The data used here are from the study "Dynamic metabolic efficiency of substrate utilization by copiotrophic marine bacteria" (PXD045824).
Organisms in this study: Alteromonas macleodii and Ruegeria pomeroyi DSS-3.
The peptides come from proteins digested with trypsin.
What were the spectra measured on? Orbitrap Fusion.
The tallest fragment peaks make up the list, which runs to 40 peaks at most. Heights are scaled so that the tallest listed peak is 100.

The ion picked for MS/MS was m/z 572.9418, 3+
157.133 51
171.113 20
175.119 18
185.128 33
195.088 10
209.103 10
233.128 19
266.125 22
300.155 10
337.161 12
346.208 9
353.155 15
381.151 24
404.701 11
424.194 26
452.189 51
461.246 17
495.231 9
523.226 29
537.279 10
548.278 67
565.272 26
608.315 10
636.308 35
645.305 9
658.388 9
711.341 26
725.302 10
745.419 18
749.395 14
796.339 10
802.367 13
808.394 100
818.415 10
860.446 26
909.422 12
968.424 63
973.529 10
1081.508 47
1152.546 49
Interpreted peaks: y1 at 175.12 | y4 at 461.25 | y5 at 548.28 | y6 at 711.34 | y7 at 808.39 | y7^2 at 404.70 | y8 at 968.42 | y9 at 1081.51 | y10 at 1152.55 | y11^2 at 645.31 | y15^2 at 802.37 | b2 at 185.13 | b3 at 300.16 | b6 at 565.27 | b7 at 636.31 | b8 at 749.40 | b9 at 909.42 | a2 at 157.13 | a6 at 537.28 | a7 at 608.32 | internal-GH at 195.09 | internal-HA at 209.10 | internal-AGH at 266.13 | internal-AGHA at 337.16 | internal-DAGH at 381.15
Sequence: IADAGHAIC[Carbamidomethyl]PYSNATR (99%)
Modified residues: carbamidomethylation on C9
Elemental formula: C72H113N23O24S
Calculated monoisotopic mass: 1715.8050 Da
Bond coverage: 12 of 15
Protein's organism: Ruegeria pomeroyi
Order taken from the database: A4-G5, N13-T15
Likely interfering peptide: VAIDSGAAIQAK (2+), giving b2 at 171.11 | y3 at 346.21 | y7 at 658.39 | y8 at 745.42 | y9 at 860.45 | y10 at 973.53